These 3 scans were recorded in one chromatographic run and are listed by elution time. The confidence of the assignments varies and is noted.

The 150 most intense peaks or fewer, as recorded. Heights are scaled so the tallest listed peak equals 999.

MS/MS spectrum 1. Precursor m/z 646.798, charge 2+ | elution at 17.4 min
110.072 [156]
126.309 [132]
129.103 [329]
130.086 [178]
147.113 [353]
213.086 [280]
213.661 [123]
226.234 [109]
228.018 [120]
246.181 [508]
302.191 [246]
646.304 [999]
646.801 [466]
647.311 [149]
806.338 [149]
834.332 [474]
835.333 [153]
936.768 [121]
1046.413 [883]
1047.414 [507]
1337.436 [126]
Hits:
#1 RAC[+57.0215]GC[+57.0215]ASAPDVK picked at isotope +1, probability 0.85
Explained intensity: 58% | Bond coverage: 3 of 11 | Order not fixed by the main ion series: R1-A8, P9-D10
Fragment ions: y1-H2O (129.103), y1-NH3 (130.086), y1 (147.113), internal PD (213.086), y2 (246.181), a8 (806.338), b8 (834.332), b8 M+1 (835.333), b10 (1046.413), b10 M+1 (1047.414)

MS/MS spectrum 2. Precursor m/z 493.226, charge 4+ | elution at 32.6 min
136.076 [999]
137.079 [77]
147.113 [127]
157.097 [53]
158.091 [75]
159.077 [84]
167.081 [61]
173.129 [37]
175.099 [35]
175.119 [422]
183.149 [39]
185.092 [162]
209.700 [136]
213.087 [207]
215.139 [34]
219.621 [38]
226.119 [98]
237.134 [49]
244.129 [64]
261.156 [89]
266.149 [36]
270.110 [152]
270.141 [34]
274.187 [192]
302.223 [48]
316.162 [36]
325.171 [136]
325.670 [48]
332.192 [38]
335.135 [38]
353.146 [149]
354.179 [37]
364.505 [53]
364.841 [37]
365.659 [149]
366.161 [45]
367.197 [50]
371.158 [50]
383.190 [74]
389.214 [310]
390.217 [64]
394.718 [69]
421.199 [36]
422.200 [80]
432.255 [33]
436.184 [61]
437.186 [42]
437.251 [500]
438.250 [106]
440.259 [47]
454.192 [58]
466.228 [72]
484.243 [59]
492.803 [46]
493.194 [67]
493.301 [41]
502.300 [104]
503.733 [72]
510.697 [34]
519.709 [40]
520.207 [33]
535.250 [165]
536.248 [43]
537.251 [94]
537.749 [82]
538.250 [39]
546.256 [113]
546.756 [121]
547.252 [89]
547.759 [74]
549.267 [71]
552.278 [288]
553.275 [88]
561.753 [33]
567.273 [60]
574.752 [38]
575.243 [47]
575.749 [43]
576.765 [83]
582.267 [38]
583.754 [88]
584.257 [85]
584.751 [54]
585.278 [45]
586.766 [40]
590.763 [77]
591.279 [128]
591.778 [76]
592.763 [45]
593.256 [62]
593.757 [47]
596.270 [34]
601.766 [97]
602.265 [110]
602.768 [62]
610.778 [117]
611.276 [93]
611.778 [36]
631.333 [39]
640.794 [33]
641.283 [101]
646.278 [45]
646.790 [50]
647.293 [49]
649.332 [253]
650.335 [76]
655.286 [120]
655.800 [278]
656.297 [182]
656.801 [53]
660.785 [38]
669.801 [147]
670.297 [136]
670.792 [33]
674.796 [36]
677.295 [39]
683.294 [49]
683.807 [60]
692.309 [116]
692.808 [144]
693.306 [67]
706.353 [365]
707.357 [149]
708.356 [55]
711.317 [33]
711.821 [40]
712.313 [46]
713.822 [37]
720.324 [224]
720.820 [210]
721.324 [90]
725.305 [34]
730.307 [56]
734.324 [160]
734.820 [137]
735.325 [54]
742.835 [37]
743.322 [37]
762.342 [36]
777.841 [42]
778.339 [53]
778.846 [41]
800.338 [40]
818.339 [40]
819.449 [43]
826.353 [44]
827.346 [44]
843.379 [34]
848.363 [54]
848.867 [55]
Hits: no reliable match

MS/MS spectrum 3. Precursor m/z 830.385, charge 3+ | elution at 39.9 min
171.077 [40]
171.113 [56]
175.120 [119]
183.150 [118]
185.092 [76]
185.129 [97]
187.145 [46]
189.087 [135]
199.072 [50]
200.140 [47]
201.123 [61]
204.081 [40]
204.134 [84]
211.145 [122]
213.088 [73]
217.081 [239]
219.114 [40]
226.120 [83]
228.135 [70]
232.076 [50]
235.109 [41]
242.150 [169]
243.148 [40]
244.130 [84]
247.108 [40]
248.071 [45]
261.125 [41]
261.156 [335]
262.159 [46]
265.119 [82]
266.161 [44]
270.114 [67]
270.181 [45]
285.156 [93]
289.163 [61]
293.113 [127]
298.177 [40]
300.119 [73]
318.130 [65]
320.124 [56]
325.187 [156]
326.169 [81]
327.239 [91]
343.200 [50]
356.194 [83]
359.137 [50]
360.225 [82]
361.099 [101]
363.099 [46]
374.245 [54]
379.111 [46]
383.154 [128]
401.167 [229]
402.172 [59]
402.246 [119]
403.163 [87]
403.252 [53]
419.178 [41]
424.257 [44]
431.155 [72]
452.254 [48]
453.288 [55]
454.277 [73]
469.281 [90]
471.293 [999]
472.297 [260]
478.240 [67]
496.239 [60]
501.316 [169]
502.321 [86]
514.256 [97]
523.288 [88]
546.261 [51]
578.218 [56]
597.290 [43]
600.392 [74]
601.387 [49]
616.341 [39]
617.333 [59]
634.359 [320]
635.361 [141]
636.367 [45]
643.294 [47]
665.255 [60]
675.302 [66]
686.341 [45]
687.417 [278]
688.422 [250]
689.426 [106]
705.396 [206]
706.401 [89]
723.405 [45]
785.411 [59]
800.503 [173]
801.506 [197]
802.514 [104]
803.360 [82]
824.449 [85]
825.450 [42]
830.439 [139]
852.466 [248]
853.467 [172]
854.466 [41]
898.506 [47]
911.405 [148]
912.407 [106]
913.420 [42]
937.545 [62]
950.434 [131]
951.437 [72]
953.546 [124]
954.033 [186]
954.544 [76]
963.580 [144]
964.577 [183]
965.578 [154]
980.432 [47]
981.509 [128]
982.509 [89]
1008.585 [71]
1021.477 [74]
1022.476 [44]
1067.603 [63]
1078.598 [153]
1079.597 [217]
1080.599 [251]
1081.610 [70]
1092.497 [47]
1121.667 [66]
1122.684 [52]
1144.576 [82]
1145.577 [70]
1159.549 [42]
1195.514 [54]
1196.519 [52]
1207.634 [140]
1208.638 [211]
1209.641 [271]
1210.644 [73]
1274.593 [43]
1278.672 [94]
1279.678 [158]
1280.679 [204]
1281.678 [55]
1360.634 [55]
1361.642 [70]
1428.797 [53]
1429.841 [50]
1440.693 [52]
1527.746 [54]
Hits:
#1 SETTIEN[+0.9840]GFFSEYEFAYPLNK picked at isotope +2, probability 0.90
Explained intensity: 33% | Bond coverage: 13 of 20 | Order not fixed by the main ion series: S1-E2, I5-F9, S11-E12, N20-K21
Fragment ions: a2 (189.087), b2-H2O (199.072), b2 (217.081), y2-H2O (243.148), y2-NH3 (244.130), y2 (261.156), y2 M+1 (262.159), b3-H2O (300.119), b3 (318.130), internal N[+0.9840]GF (320.124), internal PLN (325.187), y3 (374.245), b4-H2O (401.167), b4-H2O M+1 (402.172), b4 (419.178), y4-NH3 (454.277), y4 (471.293), y4 M+1 (472.297), b5-H2O (514.256), y5-NH3 (617.333), y5 (634.359), y5 M+1 (635.361), y5 M+2 (636.367), b6-H2O (643.294), y6 (705.396), y6 M+1 (706.401), y7 (852.466), y7 M+1 (853.467), y7 M+2 (854.466), b9 (980.432), y8 (981.509), y8 M+1 (982.509), y9 (1144.576), y9 M+1 (1145.577), y11 (1360.634), y11 M+1 (1361.642)

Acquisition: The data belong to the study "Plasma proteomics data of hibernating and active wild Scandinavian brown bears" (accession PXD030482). Organism: Ursus arctos arctos. Plasma proteomics of wild subadult Scandinavian brown bears sampled during hibernation (winter) and in the active state (summer). Paired winter and summer samples from the same bears allow identification of proteins linked to hibernation physiology. Sample conditions: material: blood plasma (EDTA); extract: 50K MWCO filter permeate. The peptides result from digestion with trypsin. Data were collected with HCD fragmentation on Q Exactive HF.